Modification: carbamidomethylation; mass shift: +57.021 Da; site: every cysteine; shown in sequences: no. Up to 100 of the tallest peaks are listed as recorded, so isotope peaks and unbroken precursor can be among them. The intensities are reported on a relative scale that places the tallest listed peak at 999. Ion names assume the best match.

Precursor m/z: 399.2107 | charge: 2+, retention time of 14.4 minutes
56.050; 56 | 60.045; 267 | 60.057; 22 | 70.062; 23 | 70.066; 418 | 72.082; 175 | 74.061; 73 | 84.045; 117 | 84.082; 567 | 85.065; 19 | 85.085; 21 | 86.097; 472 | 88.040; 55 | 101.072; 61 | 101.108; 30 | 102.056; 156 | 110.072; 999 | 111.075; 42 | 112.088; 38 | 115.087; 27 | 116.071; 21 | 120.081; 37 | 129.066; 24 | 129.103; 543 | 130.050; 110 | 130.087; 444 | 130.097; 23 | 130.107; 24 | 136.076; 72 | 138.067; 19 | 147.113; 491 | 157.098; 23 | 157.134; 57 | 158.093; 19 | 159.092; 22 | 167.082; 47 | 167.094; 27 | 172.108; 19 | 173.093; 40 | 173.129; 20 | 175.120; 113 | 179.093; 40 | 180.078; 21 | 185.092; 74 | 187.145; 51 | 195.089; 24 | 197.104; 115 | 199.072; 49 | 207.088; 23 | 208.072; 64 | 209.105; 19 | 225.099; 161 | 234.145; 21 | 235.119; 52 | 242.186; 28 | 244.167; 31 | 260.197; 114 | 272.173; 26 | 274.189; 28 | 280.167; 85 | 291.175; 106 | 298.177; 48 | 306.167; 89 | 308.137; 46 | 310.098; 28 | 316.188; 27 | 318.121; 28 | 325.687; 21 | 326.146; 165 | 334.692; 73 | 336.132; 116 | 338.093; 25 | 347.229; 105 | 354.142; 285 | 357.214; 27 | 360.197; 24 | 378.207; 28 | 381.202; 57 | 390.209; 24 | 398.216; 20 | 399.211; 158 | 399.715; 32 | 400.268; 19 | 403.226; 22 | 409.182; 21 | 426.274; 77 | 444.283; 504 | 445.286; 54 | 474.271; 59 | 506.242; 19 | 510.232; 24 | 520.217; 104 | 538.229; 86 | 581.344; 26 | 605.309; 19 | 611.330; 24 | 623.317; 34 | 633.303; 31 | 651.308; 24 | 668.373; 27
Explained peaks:
147.113	y1+ +K
260.197	y2+ +L
347.229	y3+ +S
444.283	y4+ +P
581.344	y5+ +H
291.175	y5++
668.373	y6+ +S
334.692	y6++
130.050	b1+ +(ac)-S
354.142	b3+ +SH
538.229	b5+ +PS
651.308	b6+ +L
129.103	y1-H2O+
130.087	y1-NH3+
242.186	y2-H2O+
426.274	y4-H2O+
325.687	y6-H2O++
199.072	b2-H2O+
336.132	b3-H2O+
520.217	b5-H2O+
633.303	b6-H2O+
102.056	a1+
326.146	a3+
510.232	a5+
623.317	a6+
390.209	prec-H2O++
399.211	prec++
157.098	internal-PS-CO
167.082	internal-PS-H2O
185.092	internal-PS
197.104	internal-SH-CO
207.088	internal-SH-H2O
225.099	internal-SH
235.119	internal-HP
280.167	internal-PSL-H2O
298.177	internal-PSL
409.182	internal-SHPS
60.045	immonium S
70.066	immonium P
84.082	immonium K-NH3
86.097	immonium L/I
101.108	immonium K
110.072	immonium H
85.085	immonium K-NH3 isotope
111.075	immonium H isotope
399.715	prec++ isotope
445.286	y4+ isotope
Possible identities: {"(ac)-SSHPSLK": 0.99}
Theoretical neutral mass: 796.4079 Da | Explained intensity: 78% | Cleavages seen: 6 of 6 | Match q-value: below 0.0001 | Organism: Gibberella zeae | Measured neutral mass: 796.407 Da

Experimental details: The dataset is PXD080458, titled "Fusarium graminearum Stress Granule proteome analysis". Source organism: Fusarium graminearum. Protein cleavage by trypsin. Which instrument? Q Exactive.